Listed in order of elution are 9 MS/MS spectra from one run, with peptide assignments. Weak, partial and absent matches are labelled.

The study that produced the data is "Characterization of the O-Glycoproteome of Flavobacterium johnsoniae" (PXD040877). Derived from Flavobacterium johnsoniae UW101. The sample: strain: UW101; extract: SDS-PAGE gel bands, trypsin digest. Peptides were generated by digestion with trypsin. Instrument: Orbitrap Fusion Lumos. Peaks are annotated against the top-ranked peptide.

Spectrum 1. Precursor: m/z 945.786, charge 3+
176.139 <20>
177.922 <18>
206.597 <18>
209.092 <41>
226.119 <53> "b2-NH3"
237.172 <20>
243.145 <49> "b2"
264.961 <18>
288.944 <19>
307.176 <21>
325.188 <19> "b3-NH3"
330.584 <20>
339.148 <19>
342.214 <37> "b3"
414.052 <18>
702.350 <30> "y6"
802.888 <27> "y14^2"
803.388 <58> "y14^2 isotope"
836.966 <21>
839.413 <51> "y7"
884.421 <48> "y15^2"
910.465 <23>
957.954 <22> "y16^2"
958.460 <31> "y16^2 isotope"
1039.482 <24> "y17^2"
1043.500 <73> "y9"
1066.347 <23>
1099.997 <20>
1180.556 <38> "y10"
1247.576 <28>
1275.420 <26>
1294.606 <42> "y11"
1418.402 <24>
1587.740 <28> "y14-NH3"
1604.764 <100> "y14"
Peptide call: NKVENTAYFYPNVNHGFHNNTTPR isolated at M+1 - probable, 90%
PTMs: none
Cleavages seen: 11 of 23
Protein match: Carboxymethylenebutenolidase (Fjoh_4137, A5FCC4)
Organism: Flavobacterium johnsoniae
Measured neutral mass: 2834.336 Da (M+1 peak)

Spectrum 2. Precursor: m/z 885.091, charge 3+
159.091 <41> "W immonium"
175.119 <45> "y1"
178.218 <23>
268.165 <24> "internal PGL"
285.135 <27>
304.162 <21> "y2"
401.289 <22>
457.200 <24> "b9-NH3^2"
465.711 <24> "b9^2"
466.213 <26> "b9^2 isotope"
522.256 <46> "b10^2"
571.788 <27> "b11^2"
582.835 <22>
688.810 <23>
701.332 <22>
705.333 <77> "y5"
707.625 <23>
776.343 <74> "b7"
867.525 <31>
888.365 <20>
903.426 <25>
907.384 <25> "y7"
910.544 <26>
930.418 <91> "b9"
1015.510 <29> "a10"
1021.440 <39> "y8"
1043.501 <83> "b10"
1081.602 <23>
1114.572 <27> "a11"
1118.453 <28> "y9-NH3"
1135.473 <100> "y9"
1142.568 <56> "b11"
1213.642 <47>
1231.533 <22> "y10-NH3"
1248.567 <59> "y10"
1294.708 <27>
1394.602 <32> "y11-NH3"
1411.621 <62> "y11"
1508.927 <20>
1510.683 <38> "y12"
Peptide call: RNGYNGNPGLVVYINNSDSWQER isolated at M+1 - secure, 99%
PTMs: none
Cleavages seen: 12 of 22
Protein match: Candidate alpha amylase Glycoside hydrolase family 13 (Fjoh_1948, A5FII4)
Organism: Flavobacterium johnsoniae
Measured neutral mass: 2652.251 Da (M+1 peak)

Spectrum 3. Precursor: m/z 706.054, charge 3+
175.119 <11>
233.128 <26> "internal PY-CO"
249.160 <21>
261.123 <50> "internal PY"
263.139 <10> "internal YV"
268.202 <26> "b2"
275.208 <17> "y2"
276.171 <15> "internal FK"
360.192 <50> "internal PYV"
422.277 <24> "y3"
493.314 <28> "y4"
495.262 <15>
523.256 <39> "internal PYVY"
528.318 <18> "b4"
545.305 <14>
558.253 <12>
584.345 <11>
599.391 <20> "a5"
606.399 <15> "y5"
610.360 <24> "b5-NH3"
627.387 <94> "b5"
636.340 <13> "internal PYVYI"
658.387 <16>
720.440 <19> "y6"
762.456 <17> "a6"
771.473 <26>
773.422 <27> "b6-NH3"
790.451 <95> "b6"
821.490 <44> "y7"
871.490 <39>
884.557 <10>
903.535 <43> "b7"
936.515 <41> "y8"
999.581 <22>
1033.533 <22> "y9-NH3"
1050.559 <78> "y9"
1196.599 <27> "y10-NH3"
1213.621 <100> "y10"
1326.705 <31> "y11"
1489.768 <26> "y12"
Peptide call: (+26.02)-KLPYVYIYNDTNLAFKK - probable, 90%
PTMs: an acetaldehyde adduct on the N-terminus
Cleavages seen: 13 of 16
Protein match: Hypothetical lipoprotein (Fjoh_1393, A5FK44)
Organism: Flavobacterium johnsoniae
Measured neutral mass: 2115.140 Da

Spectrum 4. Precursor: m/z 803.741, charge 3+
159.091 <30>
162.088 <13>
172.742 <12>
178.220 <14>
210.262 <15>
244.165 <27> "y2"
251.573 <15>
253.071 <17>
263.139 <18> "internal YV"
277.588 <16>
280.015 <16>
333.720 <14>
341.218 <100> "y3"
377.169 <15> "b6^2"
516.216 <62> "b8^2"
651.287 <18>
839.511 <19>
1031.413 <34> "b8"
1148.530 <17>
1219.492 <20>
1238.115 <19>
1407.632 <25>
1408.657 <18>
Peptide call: HDTHYVYDIYGNLTYVIPPK isolated at M+1 - uncertain, 60%
Measured neutral mass: 2408.201 Da (M+1 peak)

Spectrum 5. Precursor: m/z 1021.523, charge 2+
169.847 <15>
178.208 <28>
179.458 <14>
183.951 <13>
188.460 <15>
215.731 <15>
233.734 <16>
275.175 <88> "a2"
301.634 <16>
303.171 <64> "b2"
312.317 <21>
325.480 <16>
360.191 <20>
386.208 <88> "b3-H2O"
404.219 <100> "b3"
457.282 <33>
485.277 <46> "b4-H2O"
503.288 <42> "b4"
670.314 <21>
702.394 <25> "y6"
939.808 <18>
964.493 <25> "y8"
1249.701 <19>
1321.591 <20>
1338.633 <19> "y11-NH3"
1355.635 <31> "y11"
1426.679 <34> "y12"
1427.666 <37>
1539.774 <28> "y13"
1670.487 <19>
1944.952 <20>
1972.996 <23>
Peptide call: (+26.02)-LYTVLANNYFDANQNKK - uncertain, 40%
Measured neutral mass: 2041.031 Da

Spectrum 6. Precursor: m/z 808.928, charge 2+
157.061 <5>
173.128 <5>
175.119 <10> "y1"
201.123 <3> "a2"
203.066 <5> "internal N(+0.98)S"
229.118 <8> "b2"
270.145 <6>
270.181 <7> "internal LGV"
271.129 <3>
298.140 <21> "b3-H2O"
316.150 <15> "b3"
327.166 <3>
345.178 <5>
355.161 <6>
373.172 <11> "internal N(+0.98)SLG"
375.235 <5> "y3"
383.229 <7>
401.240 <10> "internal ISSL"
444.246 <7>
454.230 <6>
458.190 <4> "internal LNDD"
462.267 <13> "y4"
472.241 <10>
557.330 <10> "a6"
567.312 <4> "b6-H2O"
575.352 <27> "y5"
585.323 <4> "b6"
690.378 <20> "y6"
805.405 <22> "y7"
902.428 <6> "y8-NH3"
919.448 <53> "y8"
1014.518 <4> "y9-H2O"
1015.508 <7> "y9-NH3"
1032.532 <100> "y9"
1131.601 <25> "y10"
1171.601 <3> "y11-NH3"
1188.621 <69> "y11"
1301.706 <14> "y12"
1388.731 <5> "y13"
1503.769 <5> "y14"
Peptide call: LN(+0.98)SLGVLNDDISSLR - secure, 99%
PTMs: deamidation on N2
Cleavages seen: 13 of 14
Protein match: Predicted carbohydrate binding protein (Fjoh_4174, A5FC88)
Organism: Flavobacterium johnsoniae
Measured neutral mass: 1615.841 Da

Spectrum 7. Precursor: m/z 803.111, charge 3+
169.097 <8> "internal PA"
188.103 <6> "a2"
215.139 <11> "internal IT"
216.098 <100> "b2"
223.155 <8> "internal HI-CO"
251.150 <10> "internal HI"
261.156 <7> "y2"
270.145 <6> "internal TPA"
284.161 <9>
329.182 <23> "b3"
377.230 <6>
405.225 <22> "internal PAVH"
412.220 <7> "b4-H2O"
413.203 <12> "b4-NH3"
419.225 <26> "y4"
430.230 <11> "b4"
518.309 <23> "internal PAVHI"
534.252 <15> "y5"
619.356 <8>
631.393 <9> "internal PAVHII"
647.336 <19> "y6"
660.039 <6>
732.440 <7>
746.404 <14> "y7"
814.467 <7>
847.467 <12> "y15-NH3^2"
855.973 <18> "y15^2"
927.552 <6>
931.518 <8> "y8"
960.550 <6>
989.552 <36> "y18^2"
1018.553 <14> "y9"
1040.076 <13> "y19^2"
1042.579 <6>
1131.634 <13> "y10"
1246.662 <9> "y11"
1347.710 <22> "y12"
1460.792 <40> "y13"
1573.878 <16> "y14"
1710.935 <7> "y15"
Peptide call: TNITPAVHIITDLSK(+57.02)VIDGTNK - probable, 90%
PTMs: carbamidomethylation on K15
Cleavages seen: 16 of 21
Protein match: Hypothetical lipoprotein (Fjoh_5006, A5F9W8)
Organism: Flavobacterium johnsoniae
Measured neutral mass: 2406.311 Da

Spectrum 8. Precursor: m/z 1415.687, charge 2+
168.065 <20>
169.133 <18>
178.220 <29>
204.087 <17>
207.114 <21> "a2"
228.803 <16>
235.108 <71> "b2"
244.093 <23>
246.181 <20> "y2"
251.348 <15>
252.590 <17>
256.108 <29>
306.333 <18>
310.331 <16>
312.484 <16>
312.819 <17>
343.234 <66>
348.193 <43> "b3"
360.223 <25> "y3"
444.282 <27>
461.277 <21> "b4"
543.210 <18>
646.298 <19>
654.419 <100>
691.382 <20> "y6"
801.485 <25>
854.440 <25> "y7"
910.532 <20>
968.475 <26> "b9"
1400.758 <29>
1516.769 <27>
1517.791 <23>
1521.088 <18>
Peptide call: AYIIGSEFSYATGDW(+15.99)AINYSMINVK isolated at M+1 - favoured, 80%
Measured neutral mass: 2829.359 Da (M+1 peak)

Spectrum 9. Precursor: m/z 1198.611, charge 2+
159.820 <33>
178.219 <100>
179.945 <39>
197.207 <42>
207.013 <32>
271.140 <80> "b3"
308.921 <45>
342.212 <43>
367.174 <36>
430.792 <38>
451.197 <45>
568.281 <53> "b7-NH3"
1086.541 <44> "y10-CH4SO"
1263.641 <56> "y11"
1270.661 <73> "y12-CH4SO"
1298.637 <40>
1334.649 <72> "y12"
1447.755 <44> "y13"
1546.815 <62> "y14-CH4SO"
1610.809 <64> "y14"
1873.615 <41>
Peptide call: VGNVGSASIYLALEELM(+15.99)NSGNLK isolated at M+1 - uncertain, 60%
Measured neutral mass: 2395.207 Da (M+1 peak)